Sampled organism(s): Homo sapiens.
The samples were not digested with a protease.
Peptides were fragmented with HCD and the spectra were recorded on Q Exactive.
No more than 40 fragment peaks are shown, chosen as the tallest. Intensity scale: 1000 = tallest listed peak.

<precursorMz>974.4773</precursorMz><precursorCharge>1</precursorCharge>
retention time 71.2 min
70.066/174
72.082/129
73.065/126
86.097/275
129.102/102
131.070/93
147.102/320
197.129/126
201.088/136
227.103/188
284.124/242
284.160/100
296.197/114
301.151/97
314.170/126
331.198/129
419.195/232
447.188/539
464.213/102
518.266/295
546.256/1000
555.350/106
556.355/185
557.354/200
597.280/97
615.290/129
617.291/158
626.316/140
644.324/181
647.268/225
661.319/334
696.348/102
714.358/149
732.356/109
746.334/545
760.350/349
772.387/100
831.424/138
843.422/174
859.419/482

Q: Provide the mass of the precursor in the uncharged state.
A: Taking the proton mass 1.00728 off the m/z and then multiplying by 1 gives 973.470 Da.

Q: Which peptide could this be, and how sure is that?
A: AEIPEGYVP, 90%

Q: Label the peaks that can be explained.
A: y5-H2O at 546.26, PEGY internal at 447.19, b8 at 859.42, b7 at 760.35, y6 at 661.32, imm L/I at 86.10, PEG internal at 284.12, imm P at 70.07, a8 at 831.42, b2 at 201.09, imm V at 72.08, y2-H2O at 197.13, b3 at 314.17, a7 at 732.36

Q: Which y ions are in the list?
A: y6.

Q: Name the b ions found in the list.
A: b2, b3, b7 and b8.

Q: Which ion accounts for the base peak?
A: m/z 546.256 is assigned as y5-H2O, that is, the last 5 residues (EGYVP), charge 1+ after loss of water.